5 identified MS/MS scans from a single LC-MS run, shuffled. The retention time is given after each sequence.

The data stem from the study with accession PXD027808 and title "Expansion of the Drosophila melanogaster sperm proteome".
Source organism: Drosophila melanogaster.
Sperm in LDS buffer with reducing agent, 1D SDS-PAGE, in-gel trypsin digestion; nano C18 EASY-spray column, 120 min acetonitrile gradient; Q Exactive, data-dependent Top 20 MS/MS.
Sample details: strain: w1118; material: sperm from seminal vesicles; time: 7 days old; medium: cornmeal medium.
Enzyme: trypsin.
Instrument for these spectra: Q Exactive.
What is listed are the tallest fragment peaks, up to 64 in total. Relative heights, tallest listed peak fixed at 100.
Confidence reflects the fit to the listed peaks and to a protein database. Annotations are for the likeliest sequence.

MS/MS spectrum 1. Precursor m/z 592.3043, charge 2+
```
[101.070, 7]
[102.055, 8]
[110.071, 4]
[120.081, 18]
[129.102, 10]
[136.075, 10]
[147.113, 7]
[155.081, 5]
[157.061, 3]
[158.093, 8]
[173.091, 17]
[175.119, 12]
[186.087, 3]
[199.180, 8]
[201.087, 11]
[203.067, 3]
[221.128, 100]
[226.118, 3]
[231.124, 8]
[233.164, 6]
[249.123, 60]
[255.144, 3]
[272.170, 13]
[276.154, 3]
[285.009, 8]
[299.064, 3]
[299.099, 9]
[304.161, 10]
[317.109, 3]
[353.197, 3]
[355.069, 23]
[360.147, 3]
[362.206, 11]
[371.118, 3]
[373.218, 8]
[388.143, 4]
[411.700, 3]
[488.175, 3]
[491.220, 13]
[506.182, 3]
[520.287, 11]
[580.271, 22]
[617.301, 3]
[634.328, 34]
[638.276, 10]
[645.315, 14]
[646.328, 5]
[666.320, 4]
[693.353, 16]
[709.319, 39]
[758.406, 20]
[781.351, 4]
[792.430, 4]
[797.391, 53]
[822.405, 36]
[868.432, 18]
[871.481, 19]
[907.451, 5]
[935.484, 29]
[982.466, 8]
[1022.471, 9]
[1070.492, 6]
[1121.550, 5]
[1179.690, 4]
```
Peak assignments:
y(1): 147.113
y(2): 276.154
y(5): 638.276
y(6): 709.319
y(7): 822.405
y(7)++: 411.700
y(8): 935.484
b(2): 249.123
b(3): 362.206
b(6): 693.353
y(1)-H2O: 129.102
y(6)-CH4SO: 645.315
y(7)-CH4SO: 758.406
y(8)-CH4SO: 871.481
a(2): 221.128
immonium Q: 101.070
immonium E: 102.055
immonium F: 120.081
First choice: TFLLAM(ox)QSEK 0.99
Likely interfering peptide: AEADKHVDDVLFEER/3 at m/z 591.62, with y(1) 175.119, b(2) 201.087, y(2) 304.161, y(4) 580.271, y(7) 907.451, y(8) 1022.471, y(9) 1121.550
RT: 53.5 min

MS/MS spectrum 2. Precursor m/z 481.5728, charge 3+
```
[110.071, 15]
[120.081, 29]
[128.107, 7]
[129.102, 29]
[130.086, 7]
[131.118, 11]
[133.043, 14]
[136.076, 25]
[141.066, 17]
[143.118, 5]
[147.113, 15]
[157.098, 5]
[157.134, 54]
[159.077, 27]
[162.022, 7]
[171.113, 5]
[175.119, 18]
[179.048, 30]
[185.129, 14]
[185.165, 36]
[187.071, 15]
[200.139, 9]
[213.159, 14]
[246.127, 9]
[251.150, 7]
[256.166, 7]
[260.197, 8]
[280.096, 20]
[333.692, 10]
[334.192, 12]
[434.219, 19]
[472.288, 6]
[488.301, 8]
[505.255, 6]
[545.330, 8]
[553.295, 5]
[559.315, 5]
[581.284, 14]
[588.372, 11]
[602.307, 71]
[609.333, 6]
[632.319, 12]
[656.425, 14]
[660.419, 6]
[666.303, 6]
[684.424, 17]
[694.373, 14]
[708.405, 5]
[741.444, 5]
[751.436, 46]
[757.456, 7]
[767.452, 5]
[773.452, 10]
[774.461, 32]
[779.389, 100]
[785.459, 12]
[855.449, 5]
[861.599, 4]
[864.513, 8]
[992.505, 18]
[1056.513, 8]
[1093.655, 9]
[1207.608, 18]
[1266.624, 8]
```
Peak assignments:
y(1): 175.119
y(3): 434.219
y(4): 505.255
y(5): 602.307
y(9): 1056.513
b(5): 581.284
b(6): 694.373
y(8)-CH4SO: 855.449
y(9)-CH4SO: 992.505
a(2): 246.127
a(5): 553.295
immonium H: 110.071
immonium C(cam): 133.043
First choice: LC(cam)IHGLM(ox)PAC(cam)VR 0.99
RT: 55.2 min

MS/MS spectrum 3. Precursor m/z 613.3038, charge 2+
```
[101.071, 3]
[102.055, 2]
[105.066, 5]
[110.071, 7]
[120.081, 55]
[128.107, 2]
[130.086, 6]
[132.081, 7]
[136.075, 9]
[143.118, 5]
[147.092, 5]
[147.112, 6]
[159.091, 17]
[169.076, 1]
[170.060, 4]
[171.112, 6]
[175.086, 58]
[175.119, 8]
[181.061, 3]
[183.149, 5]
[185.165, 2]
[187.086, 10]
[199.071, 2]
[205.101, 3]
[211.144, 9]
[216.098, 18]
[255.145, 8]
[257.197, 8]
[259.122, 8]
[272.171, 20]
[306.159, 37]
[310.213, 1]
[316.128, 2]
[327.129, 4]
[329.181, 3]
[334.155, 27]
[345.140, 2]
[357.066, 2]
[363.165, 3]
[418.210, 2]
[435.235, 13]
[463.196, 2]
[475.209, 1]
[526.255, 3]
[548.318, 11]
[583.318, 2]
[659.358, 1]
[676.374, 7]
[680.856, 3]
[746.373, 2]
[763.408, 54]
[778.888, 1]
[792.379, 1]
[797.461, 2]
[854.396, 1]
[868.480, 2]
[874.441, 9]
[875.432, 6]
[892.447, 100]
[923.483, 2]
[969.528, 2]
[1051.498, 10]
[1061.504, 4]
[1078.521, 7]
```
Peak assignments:
y(1): 175.119
y(2): 272.171
y(3): 435.235
y(4): 548.318
y(5): 676.374
y(6): 763.408
y(7): 892.447
y(8): 1078.521
b(2): 334.155
b(3): 463.196
y(2)-NH3: 255.145
y(3)-NH3: 418.210
y(7)-H2O: 874.441
y(8)-NH3: 1061.504
a(2): 306.159
int SQ: 216.098
int WE: 316.128
int ESQ-H2O: 327.129
int SQL: 329.181
int ESQ: 345.140
immonium Q: 101.071
immonium E: 102.055
immonium F: 120.081
immonium Y: 136.075
immonium W: 159.091
First choice: FWESQLYPR 0.99
RT: 65.5 min

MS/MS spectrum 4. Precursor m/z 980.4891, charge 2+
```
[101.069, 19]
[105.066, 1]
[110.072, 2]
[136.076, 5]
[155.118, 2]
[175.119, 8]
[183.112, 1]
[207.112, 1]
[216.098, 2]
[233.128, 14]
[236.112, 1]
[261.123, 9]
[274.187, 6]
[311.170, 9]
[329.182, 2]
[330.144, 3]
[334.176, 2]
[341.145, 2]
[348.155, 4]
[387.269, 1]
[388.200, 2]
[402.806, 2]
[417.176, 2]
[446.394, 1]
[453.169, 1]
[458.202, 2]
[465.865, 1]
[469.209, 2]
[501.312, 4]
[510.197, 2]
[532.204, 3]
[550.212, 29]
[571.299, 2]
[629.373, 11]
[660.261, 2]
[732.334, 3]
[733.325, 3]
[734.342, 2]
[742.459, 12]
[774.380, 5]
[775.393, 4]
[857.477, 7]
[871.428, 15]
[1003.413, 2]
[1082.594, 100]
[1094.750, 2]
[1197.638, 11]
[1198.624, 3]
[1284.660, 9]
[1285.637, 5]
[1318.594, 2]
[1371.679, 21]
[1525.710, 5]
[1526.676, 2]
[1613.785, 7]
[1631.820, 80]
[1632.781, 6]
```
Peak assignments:
y(1): 175.119
y(2): 274.187
y(3): 387.269
y(4): 501.312
y(5): 629.373
y(6): 742.459
y(7): 857.477
y(9): 1082.594
y(10): 1197.638
y(11): 1284.660
y(12): 1371.679
y(14): 1631.820
b(3): 329.182
y(14)-H2O: 1613.785
y(15)-H2O++: 871.428
b(2)-H2O: 183.112
b(3)-H2O: 311.170
int SQ: 216.098
int PY-CO: 233.128
int PY: 261.123
int PYS-H2O: 330.144
int DPQ: 341.145
int PYS: 348.155
int PYSSD: 550.212
immonium Q: 101.069
immonium Y: 136.076
First choice: ISQPYSSDPQDIQNIVR 0.99
RT: 62.4 min

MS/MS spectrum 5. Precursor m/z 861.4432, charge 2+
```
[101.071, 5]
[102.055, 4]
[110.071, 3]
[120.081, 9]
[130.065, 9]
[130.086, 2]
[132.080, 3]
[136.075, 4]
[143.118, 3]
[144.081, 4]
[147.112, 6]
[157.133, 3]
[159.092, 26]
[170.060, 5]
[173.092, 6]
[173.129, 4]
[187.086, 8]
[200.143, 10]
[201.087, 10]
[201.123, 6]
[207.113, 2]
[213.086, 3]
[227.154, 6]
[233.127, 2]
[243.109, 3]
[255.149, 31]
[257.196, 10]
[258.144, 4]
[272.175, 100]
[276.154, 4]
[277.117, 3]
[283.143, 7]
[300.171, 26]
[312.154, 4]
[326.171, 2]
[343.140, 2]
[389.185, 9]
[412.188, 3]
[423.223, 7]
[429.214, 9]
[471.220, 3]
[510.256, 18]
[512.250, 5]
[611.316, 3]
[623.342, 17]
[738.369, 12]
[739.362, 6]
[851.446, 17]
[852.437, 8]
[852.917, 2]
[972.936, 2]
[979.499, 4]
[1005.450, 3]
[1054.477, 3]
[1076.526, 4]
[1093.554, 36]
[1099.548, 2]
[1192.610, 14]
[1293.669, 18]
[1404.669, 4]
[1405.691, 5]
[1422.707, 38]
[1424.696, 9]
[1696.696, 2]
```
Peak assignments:
y(1): 147.112
y(2): 276.154
y(3): 423.223
y(4): 510.256
y(5): 623.342
y(6): 738.369
y(7): 851.446
y(8): 979.499
y(9): 1093.554
y(10): 1192.610
y(11): 1293.669
y(12): 1422.707
b(2): 300.171
b(3): 429.214
b(9): 1099.548
y(1)-NH3: 130.086
y(2)-H2O: 258.144
y(9)-NH3: 1076.526
y(12)-NH3: 1405.691
b(4)-H2O: 512.250
b(5)-H2O: 611.316
a(2): 272.175
parent-H2O++: 852.437
parent-NH3++: 852.917
int TV-CO: 173.129
int TV: 201.123
int NQ: 243.109
int FE: 277.117
int NQLD: 471.220
immonium Q: 101.071
immonium E: 102.055
immonium F: 120.081
immonium W: 159.092
First choice: WIETVNQLDLSFEK 0.99
RT: 79.4 min